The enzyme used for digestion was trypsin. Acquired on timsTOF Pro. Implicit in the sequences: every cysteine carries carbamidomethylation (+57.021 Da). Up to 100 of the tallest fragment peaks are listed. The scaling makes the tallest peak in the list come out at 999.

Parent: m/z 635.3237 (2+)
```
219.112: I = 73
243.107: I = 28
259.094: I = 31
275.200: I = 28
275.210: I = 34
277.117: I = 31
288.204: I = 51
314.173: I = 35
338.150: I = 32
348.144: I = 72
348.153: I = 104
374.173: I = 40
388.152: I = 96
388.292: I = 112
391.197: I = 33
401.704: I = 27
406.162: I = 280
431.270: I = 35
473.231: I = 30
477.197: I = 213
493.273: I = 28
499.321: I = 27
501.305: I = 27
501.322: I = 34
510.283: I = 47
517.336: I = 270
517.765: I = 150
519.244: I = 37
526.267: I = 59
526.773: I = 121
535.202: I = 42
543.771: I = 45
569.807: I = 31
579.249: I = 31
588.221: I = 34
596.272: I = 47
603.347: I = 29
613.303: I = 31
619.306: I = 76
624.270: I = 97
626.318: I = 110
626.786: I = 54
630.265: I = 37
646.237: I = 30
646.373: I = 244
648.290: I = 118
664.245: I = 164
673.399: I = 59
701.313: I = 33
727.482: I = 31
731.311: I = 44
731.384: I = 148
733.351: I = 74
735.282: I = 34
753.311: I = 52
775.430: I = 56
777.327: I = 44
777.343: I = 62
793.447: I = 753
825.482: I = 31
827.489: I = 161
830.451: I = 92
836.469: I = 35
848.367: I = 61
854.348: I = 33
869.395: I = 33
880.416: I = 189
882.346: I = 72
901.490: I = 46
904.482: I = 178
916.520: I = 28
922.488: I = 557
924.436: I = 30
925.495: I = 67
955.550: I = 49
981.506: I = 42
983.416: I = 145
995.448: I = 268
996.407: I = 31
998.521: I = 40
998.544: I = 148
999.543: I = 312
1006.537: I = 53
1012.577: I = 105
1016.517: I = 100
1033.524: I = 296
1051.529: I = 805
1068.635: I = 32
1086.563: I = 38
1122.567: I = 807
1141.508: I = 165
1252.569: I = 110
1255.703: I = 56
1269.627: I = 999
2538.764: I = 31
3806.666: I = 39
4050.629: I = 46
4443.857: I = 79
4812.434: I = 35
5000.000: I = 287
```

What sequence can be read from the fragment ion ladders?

The precursor at m/z 635.3237 with charge 2+ has a neutral mass of 1268.633 Da.

From a start of water plus a proton (19.018), the y ions read from the C-terminal end:
y2 275.210: +256.192 = a gap consistent with K + K
y3 388.292: +113.082 = L/I
y4 517.336: +129.044 = E
y5 646.373: +129.037 = E
y6 793.447: +147.074 = F
y7 922.488: +129.041 = E
y8 1051.529: +129.041 = E
y9 1122.567: +71.038 = A
What is left from the last y ion to MH+: 147.07 = F

Beginning at a proton (1.007), read the b ions from the N-terminus:
b2 219.112: +218.105 = perhaps A + F (order unknown)
b3 348.153: +129.041 = E
b4 477.197: +129.044 = E
b5 624.270: +147.073 = F
b6 753.311: +129.041 = E
b7 882.346: +129.035 = E
b8 995.448: +113.102 = L/I
Remaining mass between the last b ion and MH+ - H2O: 256.18 = a gap consistent with K + K

These steps get as far as FAEEFEEL(256.192 Da), leaving the gaps open. Read L as L or I.

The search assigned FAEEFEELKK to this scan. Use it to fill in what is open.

256.192 Da is KK, whose residues add up to 256.190.
Calculated mass 1268.629 Da; observed 1268.633 Da.

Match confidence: 99%
What each peak is:
| m/z | ion |
|---|---|
| 219.112 | b(2) |
| 259.094 | internal-EE |
| 275.210 | y(2) |
| 277.117 | internal-EF |
| 348.153 | b(3) |
| 388.152 | internal-EEF-H2O |
| 388.292 | y(3) |
| 406.162 | internal-EEF |
| 477.197 | b(4) |
| 499.321 | y(4)-H2O |
| 517.336 | y(4) |
| 517.765 | y(8)-NH3++ |
| 519.244 | internal-FEEL |
| 526.267 | y(8)++ |
| 535.202 | internal-EEFE |
| 596.272 | a(5) |
| 624.270 | b(5) |
| 626.318 | prec-H2O++ |
| 646.373 | y(5) |
| 753.311 | b(6) |
| 775.430 | y(6)-H2O |
| 793.447 | y(6) |
| 882.346 | b(7) |
| 904.482 | y(7)-H2O |
| 922.488 | y(7) |
| 995.448 | b(8) |
| 1033.524 | y(8)-H2O |
| 1051.529 | y(8) |
| 1122.567 | y(9) |
| 1269.627 | prec |